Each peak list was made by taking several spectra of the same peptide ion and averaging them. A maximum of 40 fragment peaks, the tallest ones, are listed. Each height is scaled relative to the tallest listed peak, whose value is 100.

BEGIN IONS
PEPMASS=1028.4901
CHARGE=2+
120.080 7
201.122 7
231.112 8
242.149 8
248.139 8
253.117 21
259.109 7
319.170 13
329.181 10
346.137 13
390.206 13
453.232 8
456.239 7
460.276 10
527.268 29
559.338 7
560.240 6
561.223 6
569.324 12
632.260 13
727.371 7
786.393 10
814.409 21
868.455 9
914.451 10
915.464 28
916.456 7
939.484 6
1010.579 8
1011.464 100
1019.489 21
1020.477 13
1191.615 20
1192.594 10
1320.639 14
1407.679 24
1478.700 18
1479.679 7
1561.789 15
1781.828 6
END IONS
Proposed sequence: QFSSQASEYLTSTVHASGR
Estimated confidence: 99%
Runners-up: none found
PTMs: none
Formula: C87H134N26O32
Calculated monoisotopic mass: 2054.9657 Da
Cleavages seen: 10 of 18
Interpreted peaks: 527.268: y5, 915.464: y9, 1407.679: y13, 1019.489: parent-18^2, 814.409: y8, 1191.615: y11, 1478.700: y14, 1320.639: y12, 390.206: y4, 632.260: b6-17, 319.170: y3, 346.137: b3-17, 248.139: a2, 120.080: immonium F, 916.456: y9 13C, 1479.679: y14 13C, 259.109: b2-17, 201.122: internal-TV, 727.371: y7, 561.223: b5-17, 560.240: b5-18

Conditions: Organism of origin: Escherichia coli. Fragment ions were generated by HCD.